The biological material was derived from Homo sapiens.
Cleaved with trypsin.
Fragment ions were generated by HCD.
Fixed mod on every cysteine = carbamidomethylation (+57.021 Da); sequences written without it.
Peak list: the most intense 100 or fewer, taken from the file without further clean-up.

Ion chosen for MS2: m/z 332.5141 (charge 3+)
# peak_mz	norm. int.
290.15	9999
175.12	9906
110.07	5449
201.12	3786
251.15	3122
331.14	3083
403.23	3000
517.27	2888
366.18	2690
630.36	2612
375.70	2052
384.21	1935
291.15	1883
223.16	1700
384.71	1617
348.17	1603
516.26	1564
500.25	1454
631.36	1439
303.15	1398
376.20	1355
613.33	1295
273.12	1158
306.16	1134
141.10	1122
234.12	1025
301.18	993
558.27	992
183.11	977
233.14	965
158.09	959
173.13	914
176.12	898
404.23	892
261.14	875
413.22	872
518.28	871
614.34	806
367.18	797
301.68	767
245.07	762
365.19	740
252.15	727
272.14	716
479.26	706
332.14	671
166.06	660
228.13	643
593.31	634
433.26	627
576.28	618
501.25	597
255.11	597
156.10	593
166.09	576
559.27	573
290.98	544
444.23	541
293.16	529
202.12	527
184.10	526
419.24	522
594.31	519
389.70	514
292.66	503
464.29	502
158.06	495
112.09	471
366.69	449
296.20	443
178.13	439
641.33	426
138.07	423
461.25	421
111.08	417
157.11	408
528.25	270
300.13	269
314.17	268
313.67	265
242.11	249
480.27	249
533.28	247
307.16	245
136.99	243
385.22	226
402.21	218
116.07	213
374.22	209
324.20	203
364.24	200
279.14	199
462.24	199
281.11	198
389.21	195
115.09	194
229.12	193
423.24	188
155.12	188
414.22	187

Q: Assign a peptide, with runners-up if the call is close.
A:
1. N[Deamidated]IHLNLDR | 99%

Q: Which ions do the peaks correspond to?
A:
mz,ion
290.15,y(2)
175.12,y(1)
110.07,imm(H)
201.12,a(2)
251.15,IH internal
403.23,y(3)
517.27,y(4)
366.18,b(3)
630.36,y(5)
375.70,y(6)-NH3^2
384.21,y(6)^2
291.15,y(2) iso1
223.16,IH-CO internal
384.71,y(6)^2 iso1
348.17,b(3)-H2O
500.25,y(4)-NH3
631.36,y(5) iso1
376.20,y(6)-NH3^2 iso1
613.33,y(5)-NH3
273.12,y(2)-NH3
158.09,y(1)-NH3
176.12,y(1) iso1
404.23,y(3) iso1
518.28,y(4) iso1
614.34,y(5)-NH3 iso1
367.18,b(3) iso1
365.19,HLN internal
252.15,IH internal iso1
272.14,y(2)-H2O
479.26,b(4)
228.13,LN internal
593.31,b(5)
576.28,b(5)-NH3
501.25,y(4)-NH3 iso1
202.12,y(3)^2
112.09,imm(R-NH3)
461.25,b(4)-H2O
111.08,imm(H) iso1
157.11,y(1)-H2O
480.27,b(4) iso1
385.22,y(3)-H2O
364.24,IHL internal
229.12,b(2)

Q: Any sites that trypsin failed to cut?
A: No site was missed.

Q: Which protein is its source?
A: RNA-binding protein 8A (RBM8A, Q9Y5S9), residues 101 to 108.

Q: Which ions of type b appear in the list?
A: b2, b3, b4 and b5.